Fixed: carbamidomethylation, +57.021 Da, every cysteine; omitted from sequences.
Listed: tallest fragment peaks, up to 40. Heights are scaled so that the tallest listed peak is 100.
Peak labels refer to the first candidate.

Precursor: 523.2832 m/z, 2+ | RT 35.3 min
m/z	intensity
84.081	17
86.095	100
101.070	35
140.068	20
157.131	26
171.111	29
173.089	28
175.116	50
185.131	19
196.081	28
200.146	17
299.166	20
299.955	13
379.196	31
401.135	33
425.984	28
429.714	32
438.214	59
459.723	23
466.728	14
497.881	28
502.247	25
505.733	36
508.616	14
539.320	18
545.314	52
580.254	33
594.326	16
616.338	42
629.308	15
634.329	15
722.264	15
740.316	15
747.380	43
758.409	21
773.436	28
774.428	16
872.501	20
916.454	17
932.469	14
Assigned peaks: 175.116 y1 +R | 545.314 y4 +QIE | 616.338 y5 +A | 747.380 y6 +M | 932.469 y8 +GQ | 466.728 y8++ | 171.111 b2 +IG | 299.166 b3 +Q | 629.308 b6 +MAQ | 429.714 y7-NH3++ | 86.095 imm(L/I) | 101.070 imm(Q)
Peptide: IGQMAQIER - high
PTMs: none; Chemical formula: C43H76N14O14S; Share of listed intensity explained: 40%; Protein match: Periplasmic beta-glucosidase (L484_014729, W9QEU9); Measured neutral mass: 1044.552 Da; Order not shown by the fragments: I7-E8

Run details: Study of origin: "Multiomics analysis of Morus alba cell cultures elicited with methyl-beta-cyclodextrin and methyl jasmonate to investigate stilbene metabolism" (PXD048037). The biological source of the sample is Morus alba. The digest was prepared with trypsin. Instrument: 6550 iFunnel Q-TOF LC/MS (fragmentation by CID).